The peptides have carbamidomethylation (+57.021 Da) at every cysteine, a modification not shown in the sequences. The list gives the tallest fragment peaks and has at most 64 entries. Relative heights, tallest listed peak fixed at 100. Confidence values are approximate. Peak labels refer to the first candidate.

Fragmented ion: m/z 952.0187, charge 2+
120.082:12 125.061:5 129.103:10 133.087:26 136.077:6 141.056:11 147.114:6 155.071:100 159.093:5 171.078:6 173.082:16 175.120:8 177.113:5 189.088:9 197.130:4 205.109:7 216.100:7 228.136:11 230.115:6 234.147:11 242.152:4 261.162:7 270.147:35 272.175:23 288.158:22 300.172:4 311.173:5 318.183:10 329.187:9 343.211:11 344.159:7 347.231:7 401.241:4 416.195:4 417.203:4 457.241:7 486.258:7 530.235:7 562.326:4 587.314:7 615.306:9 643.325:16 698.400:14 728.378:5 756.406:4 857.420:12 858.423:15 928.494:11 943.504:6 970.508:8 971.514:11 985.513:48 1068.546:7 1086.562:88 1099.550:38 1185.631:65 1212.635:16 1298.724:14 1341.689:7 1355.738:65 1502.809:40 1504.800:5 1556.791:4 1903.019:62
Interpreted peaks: {"y1 +R": 175.12, "y2 +P": 272.18, "y3 +A": 343.21, "y6 +NQL": 698.40, "y8 +TE": 928.49, "y9 +G": 985.51, "y10 +T": 1086.56, "y11 +V": 1185.63, "y12 +L": 1298.72, "y13 +G": 1355.74, "y14 +F": 1502.81, "b2 +TS": 189.09, "b3 +V": 288.16, "b4 +L": 401.24, "y10-H2O": 1068.55, "b2-H2O": 171.08, "b3-H2O": 270.15, "precursor-NH3 2+": 943.50, "internal QL": 242.15, "internal LF": 261.16, "internal LFG": 318.18, "imm(F)": 120.08}
Possible identities: {"TSVLFGLVTGTENQLAPR": "confident, 99%"}
Modified residues: none
Calculated mass: 1902.0211 Da
Intensity explained: 49%
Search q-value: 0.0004
Observed mass: 1902.023 Da

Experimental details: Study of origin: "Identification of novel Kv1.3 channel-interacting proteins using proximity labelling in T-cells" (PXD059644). Source species: Homo sapiens. Sample details: strain: Jurkat clone E6-1; material: cells; medium: RPMI-1640 with 10% FBS. The peptides result from digestion with trypsin. Instrument: Q Exactive. Note that fragments of known charge are reported as if singly charged.